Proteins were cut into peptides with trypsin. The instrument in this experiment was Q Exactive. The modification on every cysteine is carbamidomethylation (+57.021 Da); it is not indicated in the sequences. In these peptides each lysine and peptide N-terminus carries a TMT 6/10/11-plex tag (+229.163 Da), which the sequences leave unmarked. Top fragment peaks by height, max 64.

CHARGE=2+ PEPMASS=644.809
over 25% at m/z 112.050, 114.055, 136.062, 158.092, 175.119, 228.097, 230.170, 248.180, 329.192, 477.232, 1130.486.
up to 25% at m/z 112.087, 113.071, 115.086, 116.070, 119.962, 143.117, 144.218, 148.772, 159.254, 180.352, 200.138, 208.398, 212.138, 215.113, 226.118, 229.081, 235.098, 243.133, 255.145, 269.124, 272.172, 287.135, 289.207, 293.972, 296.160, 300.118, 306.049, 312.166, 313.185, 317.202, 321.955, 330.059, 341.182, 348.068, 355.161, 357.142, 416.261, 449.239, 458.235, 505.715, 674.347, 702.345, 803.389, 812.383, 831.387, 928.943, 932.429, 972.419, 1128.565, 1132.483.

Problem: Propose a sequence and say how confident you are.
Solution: SCPQEEGPR
Certainty: 99%

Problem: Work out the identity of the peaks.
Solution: 175.119: y1, 477.232: b2, 230.170: tag ion, 329.192: y3, 158.092: y1-NH3, 317.202: b1, 449.239: a2, 112.087: immonium R-NH3, 255.145: y2-NH3, 831.387: b5, 803.389: a5, 702.345: b4, 458.235: y4, 355.161: internal PQE, 812.383: y7, 289.207: a1, 674.347: a4, 312.166: y3-NH3, 272.172: y2, 972.419: y8